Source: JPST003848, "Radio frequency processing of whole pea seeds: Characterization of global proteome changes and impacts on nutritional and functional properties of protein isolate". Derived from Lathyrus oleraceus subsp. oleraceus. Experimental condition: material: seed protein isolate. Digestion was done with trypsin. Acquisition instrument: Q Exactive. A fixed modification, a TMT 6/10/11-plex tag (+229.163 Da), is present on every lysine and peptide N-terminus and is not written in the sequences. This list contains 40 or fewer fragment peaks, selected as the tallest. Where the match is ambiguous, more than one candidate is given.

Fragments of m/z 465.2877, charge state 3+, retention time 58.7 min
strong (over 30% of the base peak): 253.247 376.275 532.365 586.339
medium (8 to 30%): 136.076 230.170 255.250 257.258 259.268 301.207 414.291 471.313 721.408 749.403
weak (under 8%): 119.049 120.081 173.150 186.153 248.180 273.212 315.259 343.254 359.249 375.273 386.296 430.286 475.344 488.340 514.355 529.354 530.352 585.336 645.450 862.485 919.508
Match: ALGDYLGVK
Assignment confidence: 99%
Alternatives: nothing close
Calculated mass: 1392.8382 Da | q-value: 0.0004 | Observed mass: 1392.841 Da
Peak labels: b4+ (586.339), y3+ (532.365), y1+ (376.275), immonium Y (136.076), intact tag (230.170), b5+ (749.403), b1+ (301.207), a5+ (721.408), b2+ (414.291), b3+ (471.313), y2+ (475.344), y3-H2O+ (514.355), a1+ (273.212), a2+ (386.296), y4+ (645.450), b7+ (919.508), y1-NH3+ (359.249), b6+ (862.485)